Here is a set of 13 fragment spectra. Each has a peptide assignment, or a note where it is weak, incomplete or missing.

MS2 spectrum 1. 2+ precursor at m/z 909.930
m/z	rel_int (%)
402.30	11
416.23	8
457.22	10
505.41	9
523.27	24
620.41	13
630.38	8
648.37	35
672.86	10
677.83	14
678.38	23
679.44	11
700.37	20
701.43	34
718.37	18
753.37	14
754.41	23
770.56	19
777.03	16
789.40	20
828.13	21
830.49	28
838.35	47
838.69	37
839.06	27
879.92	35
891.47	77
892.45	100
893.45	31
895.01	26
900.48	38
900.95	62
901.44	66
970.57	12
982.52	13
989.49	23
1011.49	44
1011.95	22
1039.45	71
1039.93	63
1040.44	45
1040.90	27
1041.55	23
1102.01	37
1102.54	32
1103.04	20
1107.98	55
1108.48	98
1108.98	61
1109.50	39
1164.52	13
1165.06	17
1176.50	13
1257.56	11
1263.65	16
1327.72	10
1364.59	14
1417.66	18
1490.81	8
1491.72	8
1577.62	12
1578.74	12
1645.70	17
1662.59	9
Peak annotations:
900.95  p-H2O++
701.43  y6
830.49  y7
754.41  y13++
989.49  b9
700.37  b6-H2O
789.40  b7
1417.66  b13
718.37  b6
402.30  y3
1327.72  y12-NH3
672.86  y12++
457.22  b4-H2O
1490.81  y13-NH3
630.38  y5
1491.72  y13-NH3 isotope
Assignment: SHSYGWAAEEAVERAR (99%)
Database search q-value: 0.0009; Order not shown by the fragments: S1-S3, G5-W6, A8-E9, V12-E13, R14-R16

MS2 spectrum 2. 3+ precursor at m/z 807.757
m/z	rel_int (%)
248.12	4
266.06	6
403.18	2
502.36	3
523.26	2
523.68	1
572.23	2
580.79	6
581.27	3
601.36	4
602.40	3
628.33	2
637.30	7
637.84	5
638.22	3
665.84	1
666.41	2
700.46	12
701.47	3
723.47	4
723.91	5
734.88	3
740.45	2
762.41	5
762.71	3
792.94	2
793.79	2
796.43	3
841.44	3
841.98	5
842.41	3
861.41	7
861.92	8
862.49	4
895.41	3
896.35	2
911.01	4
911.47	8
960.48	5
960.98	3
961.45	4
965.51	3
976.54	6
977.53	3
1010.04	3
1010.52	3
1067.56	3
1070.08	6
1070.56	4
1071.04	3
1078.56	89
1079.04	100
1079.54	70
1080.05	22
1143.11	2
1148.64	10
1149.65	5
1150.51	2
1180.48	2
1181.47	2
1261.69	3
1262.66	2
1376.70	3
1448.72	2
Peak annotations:
1079.04  y20++
700.46  y7
1148.64  y11
637.30  b11++
861.41  b15++
266.06  b2
580.79  b10++
976.54  y9
960.48  b17++
1149.65  y11 isotope
601.36  y6
248.12  b2-H2O
911.01  b16++
502.36  y5
841.44  y16++
1010.04  b18++
701.47  y7 isotope
977.53  y9 isotope
1261.69  y12
1376.70  y13
965.51  y18++
1262.66  y12 isotope
740.45  b6
Assignment: HKPEFTPHADIGDYIVVVNAAK (99%)
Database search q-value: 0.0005; Order not shown by the fragments: H1-K2, P3-E4, F5-T6, P7-A9, G12-D13, Y14-I15, N19-K22

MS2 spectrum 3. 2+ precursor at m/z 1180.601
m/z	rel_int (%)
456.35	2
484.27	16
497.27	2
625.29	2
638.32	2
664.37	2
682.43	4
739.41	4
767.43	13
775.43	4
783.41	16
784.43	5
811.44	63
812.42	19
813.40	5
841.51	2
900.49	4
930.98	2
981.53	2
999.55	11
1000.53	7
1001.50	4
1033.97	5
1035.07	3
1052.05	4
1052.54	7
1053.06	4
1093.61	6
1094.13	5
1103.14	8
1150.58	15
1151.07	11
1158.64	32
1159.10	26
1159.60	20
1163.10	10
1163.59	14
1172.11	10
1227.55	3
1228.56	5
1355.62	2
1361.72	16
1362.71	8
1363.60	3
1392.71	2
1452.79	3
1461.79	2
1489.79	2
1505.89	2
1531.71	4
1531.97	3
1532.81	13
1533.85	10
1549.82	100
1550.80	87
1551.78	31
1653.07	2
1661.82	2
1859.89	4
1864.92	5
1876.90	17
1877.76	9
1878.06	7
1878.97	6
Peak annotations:
1549.82  y14
1550.80  y14 isotope
811.44  b7
812.42  b7 isotope
1876.90  y17
783.41  a7
484.27  b4
1361.72  b12
1532.81  y14-NH3
999.55  y9
1533.85  y14-NH3 isotope
1877.76  y17 isotope
1362.71  b12 isotope
1000.53  y9 isotope
1093.61  b20++
813.40  y7
1531.71  y14-H2O
775.43  y14++
1859.89  y17-NH3
682.43  b6
1052.05  y19++
900.49  y8
1227.55  y11
1452.79  y13
1661.82  y15-NH3
664.37  b6-H2O
625.29  y5
497.27  y4
981.53  y9-H2O
Assignment: TRPEPTEPPKVEVSSTQHGQR (99%)
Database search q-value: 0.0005; Order not shown by the fragments: T1-R2, P3-E4, P5-T6, P9-K10, V11-E12, S15-T16, H18-Q20

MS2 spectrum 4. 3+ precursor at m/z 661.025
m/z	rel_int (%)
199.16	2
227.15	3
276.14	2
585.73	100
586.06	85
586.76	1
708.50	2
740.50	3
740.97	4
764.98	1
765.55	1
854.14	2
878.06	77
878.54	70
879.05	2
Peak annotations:
585.73  y16+++
878.06  y16++
227.15  b2
199.16  a2
276.14  y2
Assignment: LLPEIEQALEGLRAGDEK (60%)

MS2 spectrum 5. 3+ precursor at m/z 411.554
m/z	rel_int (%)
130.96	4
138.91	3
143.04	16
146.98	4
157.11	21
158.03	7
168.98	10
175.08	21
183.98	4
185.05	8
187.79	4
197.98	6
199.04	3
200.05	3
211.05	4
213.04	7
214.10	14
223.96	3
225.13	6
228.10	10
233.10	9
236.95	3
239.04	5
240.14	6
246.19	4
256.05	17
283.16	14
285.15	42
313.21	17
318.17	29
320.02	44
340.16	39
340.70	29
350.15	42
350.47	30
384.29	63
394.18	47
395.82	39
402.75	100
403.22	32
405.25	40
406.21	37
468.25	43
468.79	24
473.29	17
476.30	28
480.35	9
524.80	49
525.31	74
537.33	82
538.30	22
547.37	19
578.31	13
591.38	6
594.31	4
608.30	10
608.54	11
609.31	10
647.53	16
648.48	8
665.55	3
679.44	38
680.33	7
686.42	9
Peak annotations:
524.80  y9++
468.25  y8++
405.25  y3
350.47  y9+++
476.30  y4
175.08  y1
157.11  a2 or y1-H2O
547.37  y5
686.42  b6
185.05  b2
Assignment: ALIHNHAATER (65%)

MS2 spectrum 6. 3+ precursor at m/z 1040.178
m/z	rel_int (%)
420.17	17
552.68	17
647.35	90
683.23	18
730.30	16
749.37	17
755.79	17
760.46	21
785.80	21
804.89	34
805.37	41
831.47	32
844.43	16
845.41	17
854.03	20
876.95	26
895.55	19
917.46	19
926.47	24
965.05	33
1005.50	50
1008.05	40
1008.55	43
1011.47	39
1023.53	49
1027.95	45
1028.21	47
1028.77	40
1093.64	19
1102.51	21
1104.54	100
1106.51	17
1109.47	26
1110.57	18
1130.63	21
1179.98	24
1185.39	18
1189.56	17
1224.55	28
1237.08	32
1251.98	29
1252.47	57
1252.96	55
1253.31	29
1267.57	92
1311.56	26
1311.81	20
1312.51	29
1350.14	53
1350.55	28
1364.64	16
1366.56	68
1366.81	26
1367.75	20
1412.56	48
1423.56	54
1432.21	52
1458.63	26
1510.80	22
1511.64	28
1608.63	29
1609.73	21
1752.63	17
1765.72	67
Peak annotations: no ion series assigned
Assignment: no confident match

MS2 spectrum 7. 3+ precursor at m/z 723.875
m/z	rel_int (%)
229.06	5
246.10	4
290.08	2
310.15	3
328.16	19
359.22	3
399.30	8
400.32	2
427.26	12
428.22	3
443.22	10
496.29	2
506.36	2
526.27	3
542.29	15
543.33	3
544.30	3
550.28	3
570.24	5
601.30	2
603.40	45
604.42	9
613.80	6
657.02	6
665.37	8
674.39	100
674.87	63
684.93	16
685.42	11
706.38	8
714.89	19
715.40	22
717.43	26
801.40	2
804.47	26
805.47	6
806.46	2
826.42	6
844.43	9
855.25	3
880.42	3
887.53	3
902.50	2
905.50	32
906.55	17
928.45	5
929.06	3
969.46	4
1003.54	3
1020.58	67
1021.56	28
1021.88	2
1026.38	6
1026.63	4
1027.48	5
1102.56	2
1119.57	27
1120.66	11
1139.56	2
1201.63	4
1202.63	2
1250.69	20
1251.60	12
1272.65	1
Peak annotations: no ion series assigned
Assignment: unidentified

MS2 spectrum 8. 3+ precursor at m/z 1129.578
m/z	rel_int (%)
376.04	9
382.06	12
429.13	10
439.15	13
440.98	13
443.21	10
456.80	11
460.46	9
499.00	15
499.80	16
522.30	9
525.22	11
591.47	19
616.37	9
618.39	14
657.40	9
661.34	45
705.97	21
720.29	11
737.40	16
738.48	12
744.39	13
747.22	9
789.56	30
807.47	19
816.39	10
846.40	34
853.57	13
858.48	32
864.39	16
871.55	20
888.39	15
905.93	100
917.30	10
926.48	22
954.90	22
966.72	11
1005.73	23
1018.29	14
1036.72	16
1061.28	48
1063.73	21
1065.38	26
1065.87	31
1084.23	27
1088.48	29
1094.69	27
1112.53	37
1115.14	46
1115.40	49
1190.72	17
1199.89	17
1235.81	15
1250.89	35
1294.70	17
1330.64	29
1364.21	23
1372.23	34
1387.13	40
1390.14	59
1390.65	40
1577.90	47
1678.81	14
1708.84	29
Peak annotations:
1390.14  y25++
1577.90  b15
661.34  y6
1250.89  b23++ or b12
789.56  b15++
1708.84  y15
1094.69  b10
954.90  y17++
591.47  b6-NH3
1190.72  y11
737.40  b7
Assignment: ANPVLLEPIFGVEVVTPEEYMGDIIGDINSR (90%)
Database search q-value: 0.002; Order not shown by the fragments: A1-L6, P8-F10, G11-V14, P17-Y20, M21-I25, G26-R31

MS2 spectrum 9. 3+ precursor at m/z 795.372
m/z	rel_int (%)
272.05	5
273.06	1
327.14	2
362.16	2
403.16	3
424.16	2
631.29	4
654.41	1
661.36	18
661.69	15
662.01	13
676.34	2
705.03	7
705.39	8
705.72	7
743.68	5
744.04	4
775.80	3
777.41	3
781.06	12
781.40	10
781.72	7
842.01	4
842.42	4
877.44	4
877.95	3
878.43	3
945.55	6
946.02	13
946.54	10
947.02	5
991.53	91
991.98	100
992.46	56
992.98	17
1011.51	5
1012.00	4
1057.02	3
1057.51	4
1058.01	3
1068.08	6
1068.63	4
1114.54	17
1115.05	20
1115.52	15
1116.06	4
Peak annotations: no ion series assigned
Assignment: unknown

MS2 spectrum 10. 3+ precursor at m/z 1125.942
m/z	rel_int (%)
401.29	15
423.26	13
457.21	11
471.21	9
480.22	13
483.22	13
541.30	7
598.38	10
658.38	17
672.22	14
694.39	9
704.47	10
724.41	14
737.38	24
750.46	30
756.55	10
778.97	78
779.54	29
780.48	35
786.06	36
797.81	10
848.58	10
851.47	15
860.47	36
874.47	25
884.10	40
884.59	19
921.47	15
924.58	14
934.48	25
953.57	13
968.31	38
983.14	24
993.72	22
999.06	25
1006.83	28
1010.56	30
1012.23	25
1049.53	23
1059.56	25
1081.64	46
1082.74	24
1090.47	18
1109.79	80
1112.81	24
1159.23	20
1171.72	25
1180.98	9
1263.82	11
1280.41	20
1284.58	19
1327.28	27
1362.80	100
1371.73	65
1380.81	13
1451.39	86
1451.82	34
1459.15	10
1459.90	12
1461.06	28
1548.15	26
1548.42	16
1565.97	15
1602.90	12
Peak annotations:
1362.80  y12
1451.39  y28-H2O++
778.97  y14++
1081.64  b10
884.10  y16++
1451.82  b14
934.48  y17++
1082.74  b10 isotope
1112.81  y21++
724.41  b7
1380.81  b13
1459.90  y13
1263.82  y11
457.21  b4
Assignment: DLDLPVAPFIALDAGTPLPPVTDDFPFPALLK (90%)
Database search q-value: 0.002; Order not shown by the fragments: D1-L4, P5-A7, P8-I10, L12-D13, P17-L18, T22-K32

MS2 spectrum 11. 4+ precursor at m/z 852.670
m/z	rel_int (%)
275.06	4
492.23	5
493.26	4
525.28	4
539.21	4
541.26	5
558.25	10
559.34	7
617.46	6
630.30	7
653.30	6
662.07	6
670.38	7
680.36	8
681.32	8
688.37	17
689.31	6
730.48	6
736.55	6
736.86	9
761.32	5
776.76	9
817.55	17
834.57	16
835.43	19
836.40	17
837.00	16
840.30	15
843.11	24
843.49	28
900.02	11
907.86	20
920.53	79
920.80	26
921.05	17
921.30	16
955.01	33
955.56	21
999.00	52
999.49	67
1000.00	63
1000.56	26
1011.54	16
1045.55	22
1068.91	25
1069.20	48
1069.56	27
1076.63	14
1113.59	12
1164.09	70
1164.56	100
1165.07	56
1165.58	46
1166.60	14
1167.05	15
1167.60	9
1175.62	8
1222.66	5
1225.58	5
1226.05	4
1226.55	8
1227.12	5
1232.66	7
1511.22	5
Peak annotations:
817.55  y8
688.37  b6
1076.63  y10
900.02  y17-H2O++
1175.62  y11
1232.66  y12
670.38  b6-H2O
689.31  b6 isotope
730.48  y7
617.46  y6
1222.66  b10
275.06  y3
Assignment: MDIQTVDQQYQQLQQEAQGVMQSLQTLAGK (90%)
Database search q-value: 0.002; Order not shown by the fragments: M1-V6, D7-Y10, Q11-Q18, M21-Q22, Q25-L27, A28-K30

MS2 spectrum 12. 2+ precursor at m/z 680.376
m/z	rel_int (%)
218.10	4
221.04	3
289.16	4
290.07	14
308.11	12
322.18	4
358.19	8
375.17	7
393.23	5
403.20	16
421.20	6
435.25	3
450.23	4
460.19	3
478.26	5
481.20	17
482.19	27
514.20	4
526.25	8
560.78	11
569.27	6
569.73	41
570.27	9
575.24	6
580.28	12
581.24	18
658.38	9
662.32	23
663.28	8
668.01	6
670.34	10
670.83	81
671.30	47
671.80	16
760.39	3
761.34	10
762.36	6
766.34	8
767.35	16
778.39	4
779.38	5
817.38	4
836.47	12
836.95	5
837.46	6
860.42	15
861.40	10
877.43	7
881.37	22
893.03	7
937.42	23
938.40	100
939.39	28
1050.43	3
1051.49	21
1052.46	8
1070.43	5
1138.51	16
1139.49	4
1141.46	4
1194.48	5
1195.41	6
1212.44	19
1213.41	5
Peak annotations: no ion series assigned
Assignment: none found

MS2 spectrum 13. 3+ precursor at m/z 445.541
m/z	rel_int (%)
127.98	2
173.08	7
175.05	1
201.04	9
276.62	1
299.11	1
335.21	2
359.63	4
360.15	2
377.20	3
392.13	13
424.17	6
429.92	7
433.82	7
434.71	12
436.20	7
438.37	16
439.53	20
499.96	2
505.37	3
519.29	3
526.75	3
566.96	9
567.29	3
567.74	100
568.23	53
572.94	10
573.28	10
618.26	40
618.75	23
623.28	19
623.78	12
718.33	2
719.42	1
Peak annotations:
567.74  y9++
618.26  y10++
439.53  p-H2O+++
201.04  b2
173.08  a2
424.17  y6++
Assignment: VTGDDWSRNER (75%)

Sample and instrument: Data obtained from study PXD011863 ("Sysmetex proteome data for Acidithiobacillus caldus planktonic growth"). The biological material was derived from Acidithiobacillus caldus. Part of a biomining project studying planktonic and mineral-attached (biofilm) cells of acidophilic bacteria during chalcopyrite bioleaching, alone or in combinations and inoculation orders. This dataset holds proteomes of planktonic Acidithiobacillus caldus cells. Cells pelleted, proteins acetone-precipitated, urea/thiourea dissolved, reduced, alkylated, digested with LysC and trypsin, STAGE-tip cleanup; nanoUPLC HSS T3 C18, 180 min gradient, LTQ Orbitrap Elite positive mode, CID ion-trap MS/MS. Digestion protease: trypsin. Spectra were acquired on LTQ Orbitrap Elite. Fragment masses are of low resolution, good to about 0.5 m/z.